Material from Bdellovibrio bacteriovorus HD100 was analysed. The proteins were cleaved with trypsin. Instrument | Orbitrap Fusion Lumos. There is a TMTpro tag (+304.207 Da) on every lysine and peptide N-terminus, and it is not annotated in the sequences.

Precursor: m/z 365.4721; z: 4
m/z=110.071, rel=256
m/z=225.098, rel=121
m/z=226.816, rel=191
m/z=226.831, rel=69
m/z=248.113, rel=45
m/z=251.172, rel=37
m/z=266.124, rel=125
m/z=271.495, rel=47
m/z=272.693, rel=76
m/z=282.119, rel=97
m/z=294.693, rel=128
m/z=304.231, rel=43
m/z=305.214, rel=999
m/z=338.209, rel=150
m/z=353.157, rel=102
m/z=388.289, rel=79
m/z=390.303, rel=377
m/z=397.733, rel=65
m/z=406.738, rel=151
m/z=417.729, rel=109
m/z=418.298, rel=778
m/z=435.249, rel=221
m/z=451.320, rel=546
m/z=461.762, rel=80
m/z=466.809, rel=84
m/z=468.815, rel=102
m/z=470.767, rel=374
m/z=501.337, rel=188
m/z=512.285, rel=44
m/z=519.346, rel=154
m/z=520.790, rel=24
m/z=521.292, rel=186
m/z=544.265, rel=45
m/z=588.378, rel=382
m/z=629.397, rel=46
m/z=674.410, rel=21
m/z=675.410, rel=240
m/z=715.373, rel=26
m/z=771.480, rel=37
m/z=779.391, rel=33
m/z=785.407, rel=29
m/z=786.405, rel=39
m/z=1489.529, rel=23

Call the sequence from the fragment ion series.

The uncharged mass of the precursor at m/z 365.4721 (4+) is 1457.859 Da.

y ions, from the C-terminus, starting at water plus a proton (19.018):
y1 451.320: +432.302 = K(+304.21)
y2 588.378: +137.058 = H
y3 675.410: +87.032 = S
From the end of the y ladder to the whole peptide (MH+): 783.46 = residues left unassigned

Starting from a proton (1.007), the b series reads from the N-terminus:
b1 418.298: +417.291 = L/I with the terminal +304.21
b2 519.346: +101.048 = T

b 519.346 plus y 675.410 differs from the neutral mass plus two protons by 265.12 = a gap consistent with H + Q

From these steps alone: LT<265.12>SHK. Read L as L or I.

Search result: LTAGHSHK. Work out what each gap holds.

- AGH: calculated 265.117, observed 265.12
Total: 1457.860 Da calculated, 1457.859 Da from the precursor.

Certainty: very strong
Ion assignments: imm(H) (110.07), HS internal (225.10), AGH internal (266.12), y4^3 (271.50), GHS internal (282.12), y2^2 (294.69), tag ion (305.21), y3^2 (338.21), AGHS internal (353.16), a1 (390.30), y4-18^2 (397.73), y4^2 (406.74), b1 (418.30), y5^2 (435.25), y1 (451.32), y6-18^2 (461.76), y6^2 (470.77), b2-18 (501.34), y7-18^2 (512.29), b2 (519.35), y7^2 (521.29), y2 (588.38), b4-18 (629.40), y3 (675.41)